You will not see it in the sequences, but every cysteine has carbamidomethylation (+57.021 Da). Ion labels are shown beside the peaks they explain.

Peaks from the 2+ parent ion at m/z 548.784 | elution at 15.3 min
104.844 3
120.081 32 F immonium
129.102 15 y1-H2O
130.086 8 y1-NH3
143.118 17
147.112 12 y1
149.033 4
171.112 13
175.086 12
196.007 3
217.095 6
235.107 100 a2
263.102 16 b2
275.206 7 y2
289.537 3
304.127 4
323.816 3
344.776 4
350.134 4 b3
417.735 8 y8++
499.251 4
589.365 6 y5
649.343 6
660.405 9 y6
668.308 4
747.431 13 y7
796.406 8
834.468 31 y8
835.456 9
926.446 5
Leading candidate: DFSSANSLKK
Reliability: 0.99
Theoretical neutral mass: 1095.5560 Da; Explained intensity: 71%; Measured neutral mass: 1095.553 Da; Order taken from the database: D1-F2, N6-L8

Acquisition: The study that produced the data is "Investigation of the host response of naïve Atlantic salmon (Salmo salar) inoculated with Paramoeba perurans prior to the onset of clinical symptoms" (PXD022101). Origin (species): Salmo salar. The sample: material: blood serum. The digest was prepared with trypsin. Instrument and fragmentation method: Q Exactive, HCD.